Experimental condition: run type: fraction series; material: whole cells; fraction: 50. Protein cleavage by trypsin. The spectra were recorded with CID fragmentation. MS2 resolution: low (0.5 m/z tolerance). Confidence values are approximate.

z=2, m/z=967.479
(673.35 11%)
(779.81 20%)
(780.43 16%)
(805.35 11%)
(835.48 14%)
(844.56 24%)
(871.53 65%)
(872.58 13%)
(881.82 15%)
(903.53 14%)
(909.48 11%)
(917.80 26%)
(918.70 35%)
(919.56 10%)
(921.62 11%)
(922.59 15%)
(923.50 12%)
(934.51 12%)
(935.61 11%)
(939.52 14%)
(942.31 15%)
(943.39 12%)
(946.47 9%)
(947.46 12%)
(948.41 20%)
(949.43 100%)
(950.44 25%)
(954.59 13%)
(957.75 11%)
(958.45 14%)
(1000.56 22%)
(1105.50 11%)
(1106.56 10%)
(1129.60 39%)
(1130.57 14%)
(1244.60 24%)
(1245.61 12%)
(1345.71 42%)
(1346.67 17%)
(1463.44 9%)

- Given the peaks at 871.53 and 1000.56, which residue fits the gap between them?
  The residue matching the gap of 129.03 is glutamate (E), residue mass 129.04.

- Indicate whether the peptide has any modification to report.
  No, nothing to report.

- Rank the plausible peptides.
  VFEGGVTDEEPTKEQLR
How sure: confident, 99%

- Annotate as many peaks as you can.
  y7 at 871.53, y8 at 1000.56, y9 at 1129.60, y10 at 1244.60, y11 at 1345.71, y14^2 at 779.81, y15^2 at 844.56, b8 at 805.35, b9 at 934.51, y5 or y11^2 at 673.35, p-H2O^2 at 958.45, y7+i at 872.58, y9+i at 1130.57, y10+i at 1245.61, y11+i at 1346.67

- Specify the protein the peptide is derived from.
  leucine--tRNA ligase (CHLRE_13g578451v5, A0A2K3D070), residues 792 to 808.